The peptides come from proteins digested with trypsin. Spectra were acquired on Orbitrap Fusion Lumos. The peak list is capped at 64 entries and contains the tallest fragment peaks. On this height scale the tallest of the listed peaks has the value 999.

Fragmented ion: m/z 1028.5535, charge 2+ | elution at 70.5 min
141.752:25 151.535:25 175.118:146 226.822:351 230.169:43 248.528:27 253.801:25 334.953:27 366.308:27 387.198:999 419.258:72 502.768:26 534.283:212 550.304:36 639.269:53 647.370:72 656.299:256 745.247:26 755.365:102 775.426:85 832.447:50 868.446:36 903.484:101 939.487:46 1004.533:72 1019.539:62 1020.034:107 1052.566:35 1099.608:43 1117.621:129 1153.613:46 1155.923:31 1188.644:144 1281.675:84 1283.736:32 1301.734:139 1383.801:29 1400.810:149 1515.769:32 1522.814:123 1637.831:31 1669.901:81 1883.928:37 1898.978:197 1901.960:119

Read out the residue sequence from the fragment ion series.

The neutral mass is 2055.092 Da for the 2+ precursor at m/z 1028.5535.

y ladder (C-terminus first), start = water + proton (19.018):
y1 175.118: +156.100 = R
y3 387.198: +212.080 = a gap, perhaps D + P
y 656.299: +269.101 = an unresolved gap
y 755.365: +99.066 = V
y 868.446: +113.081 = L/I
y 939.487: +71.041 = A
y 1052.566: +113.079 = L/I
y 1153.613: +101.047 = T
y 1281.675: +128.062 = a gap, perhaps Q, or A + G
y 1522.814: +241.139 = a gap, perhaps L/I + Q
y 1637.831: +115.017 = D
Delta mass, final y ion to intact peptide (MH+): 418.27 = N with the terminal +304.21

From the N-terminus, the b series, with one proton (1.007) as its origin:
b1 419.258: +418.251 = N with the terminal +304.21
b2 534.283: +115.025 = D
b3 647.370: +113.087 = L/I
b4 775.426: +128.056 = Q
b5 832.447: +57.021 = G
b6 903.484: +71.037 = A
b7 1004.533: +101.049 = T
b8 1117.621: +113.088 = L/I
b9 1188.644: +71.023 = A
b10 1301.734: +113.090 = L/I
b11 1400.810: +99.076 = V
b 1669.901: +269.091 = an unresolved gap
From: last b ion; to: whole peptide (MH+ - H2O); difference: 368.19 = an unresolved gap

So far the sequence reads (+304.21)-NDLQGATLALV[269.091][212.080]R, with masses in place of the unread parts. Any L could be I.

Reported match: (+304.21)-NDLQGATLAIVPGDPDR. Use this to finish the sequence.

PGD accounts for the 269.091 gap (calc. 269.101).
PD accounts for the 212.080 gap (calc. 212.080).
Calculated mass 2055.092 Da; observed 2055.092 Da.

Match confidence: confident
Peak labels:
m/z 387.198: y3
m/z 656.299: y6
m/z 534.283: b2
m/z 1400.810: b11
m/z 175.118: y1
m/z 1188.644: b9
m/z 1301.734: b10
m/z 1117.621: b8
m/z 1522.814: y15
m/z 1020.034: parent-NH3++
m/z 755.365: y7
m/z 903.484: b6
m/z 775.426: b4
m/z 1281.675: y13
m/z 1669.901: b14
m/z 1004.533: b7
m/z 647.370: b3
m/z 419.258: b1
m/z 1019.539: parent-H2O++
m/z 639.269: y6-NH3
m/z 832.447: b5
m/z 939.487: y9
m/z 1153.613: y11
m/z 1099.608: b8-H2O
m/z 868.446: y8
m/z 1052.566: y10
m/z 1283.736: b10-H2O
m/z 1637.831: y16